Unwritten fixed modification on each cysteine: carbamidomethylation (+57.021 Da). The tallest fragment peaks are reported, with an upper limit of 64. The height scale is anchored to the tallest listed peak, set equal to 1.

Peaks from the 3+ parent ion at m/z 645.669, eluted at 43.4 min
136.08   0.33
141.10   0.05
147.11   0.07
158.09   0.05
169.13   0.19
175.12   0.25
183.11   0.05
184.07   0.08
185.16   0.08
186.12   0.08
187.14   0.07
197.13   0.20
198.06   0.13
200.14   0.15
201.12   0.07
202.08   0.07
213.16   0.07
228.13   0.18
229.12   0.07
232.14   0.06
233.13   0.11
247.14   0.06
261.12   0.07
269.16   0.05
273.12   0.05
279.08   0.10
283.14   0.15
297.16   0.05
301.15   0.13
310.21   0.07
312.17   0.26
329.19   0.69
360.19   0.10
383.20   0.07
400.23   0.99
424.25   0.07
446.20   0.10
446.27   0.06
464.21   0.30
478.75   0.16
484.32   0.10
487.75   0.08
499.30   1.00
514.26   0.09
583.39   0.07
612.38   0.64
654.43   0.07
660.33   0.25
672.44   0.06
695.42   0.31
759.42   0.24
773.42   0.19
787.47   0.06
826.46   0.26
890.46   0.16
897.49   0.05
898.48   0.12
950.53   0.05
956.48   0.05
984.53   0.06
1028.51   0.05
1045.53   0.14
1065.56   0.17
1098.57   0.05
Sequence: DGKYPVLNSAMM(+15.99)LVAPGR
Confidence in the match: almost certain
Alternative assignments: none in contention
Mods: oxidation on M12; Elemental formula: C84H139N23O25S2; Monoisotopic mass: 1933.9754 Da; Matched intensity: 85%; Bonds covered: 13 of 17; Observed mass: 1933.985 Da
Peak identities:
136.08   0.33 Imm-Y
141.10   0.05 ?
147.11   0.07 ?
158.09   0.05 y1-NH3
169.13   0.19 internal PV-CO
175.12   0.25 y1
183.11   0.05 ?
184.07   0.08 internal NS-H2O
185.16   0.08 internal VL-CO
186.12   0.08 internal GK
187.14   0.07 ?
197.13   0.20 internal PV
198.06   0.13 ?
200.14   0.15 internal LN-CO
201.12   0.07 ?
202.08   0.07 internal NS
213.16   0.07 internal VL
228.13   0.18 internal LN
229.12   0.07 ?
232.14   0.06 y2
233.13   0.11 ?
247.14   0.06 ?
261.12   0.07 internal YP
269.16   0.05 ?
273.12   0.05 internal NSA
279.08   0.10 internal MM(+15.99)
283.14   0.15 b3-H2O
297.16   0.05 ?
301.15   0.13 b3
310.21   0.07 internal PVL
312.17   0.26 y3-NH3
329.19   0.69 y3
360.19   0.10 internal YPV
383.20   0.07 y4-NH3
400.23   0.99 y4
424.25   0.07 internal PVLN
446.20   0.10 b4-H2O
446.27   0.06 ?
464.21   0.30 b4
478.75   0.16 b9-H2O 2+
484.32   0.10 ?
487.75   0.08 b9 2+
499.30   1.00 y5
514.26   0.09 b10-H2O 2+
583.39   0.07 ?
612.38   0.64 y6
654.43   0.07 ?
660.33   0.25 b6
672.44   0.06 ?
695.42   0.31 y7-CH4SO
759.42   0.24 y7
773.42   0.19 b7
787.47   0.06 ?
826.46   0.26 y8-CH4SO
890.46   0.16 y8
897.49   0.05 y9-CH4SO
898.48   0.12 ?
950.53   0.05 ?
956.48   0.05 b9-H2O
984.53   0.06 y10-CH4SO
1028.51   0.05 b10-NH3
1045.53   0.14 b10
1065.56   0.17 ?
1098.57   0.05 y11-CH4SO

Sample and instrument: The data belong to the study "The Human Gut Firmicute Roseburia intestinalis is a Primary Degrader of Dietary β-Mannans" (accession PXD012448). Material from Roseburia intestinalis L1-82 was analysed. Conditions of this sample: strain: L1-82; genome: PRJNA30005; medium: YCFA with 0.5% glucose; time: mid-exponential phase. Digestion of the proteins employed trypsin. Fragment spectra were generated by HCD and measured on Q Exactive.